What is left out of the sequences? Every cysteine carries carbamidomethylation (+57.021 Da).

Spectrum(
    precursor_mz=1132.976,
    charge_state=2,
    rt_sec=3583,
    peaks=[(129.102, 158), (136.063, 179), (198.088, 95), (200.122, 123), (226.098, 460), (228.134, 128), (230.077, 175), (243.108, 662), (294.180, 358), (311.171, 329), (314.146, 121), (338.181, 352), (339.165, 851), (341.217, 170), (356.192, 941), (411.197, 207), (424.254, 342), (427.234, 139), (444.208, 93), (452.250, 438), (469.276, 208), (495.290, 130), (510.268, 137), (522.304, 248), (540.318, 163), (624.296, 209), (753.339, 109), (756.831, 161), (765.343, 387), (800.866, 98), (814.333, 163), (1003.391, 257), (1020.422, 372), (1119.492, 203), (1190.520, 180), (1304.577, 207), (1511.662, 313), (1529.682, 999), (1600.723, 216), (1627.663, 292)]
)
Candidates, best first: {"QNLLAPQNAVS[Phospho]S[Phospho]EETNDFK": "90%"}
PTMs: phosphorylation on S11 and phosphorylation on S12
Formula: C89H143N25O40P2
Theoretical neutral mass: 2263.9399 Da
Share of listed intensity explained: 54%
Bonds covered: 7 of 18
Taxon: Homo sapiens
Ions assigned: y1-H2O+ at 129.102 | int(NL) at 228.134 | int(ND) at 230.077 | b2+ at 243.108 | y2+ at 294.180 | int(QNA) at 314.146 | b3-H2O+ at 338.181 | b3-NH3+ at 339.165 | int(NLL) at 341.217 | b3+ at 356.192 | int(APQN) at 411.197 | b4-NH3+ at 452.250 | b4+ at 469.276 | int(PQNAV) at 510.268 | b5-H2O+ at 522.304 | b5+ at 540.318 | y5+ at 624.296 | y6+ at 753.339 | y14-H3PO4++ at 814.333 | y14-H3PO4+ at 1627.663

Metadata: The analysed material came from Homo sapiens. Recorded for this sample: material: cancer cell line. The proteins underwent trypsin digestion. Recorded on Q Exactive Plus.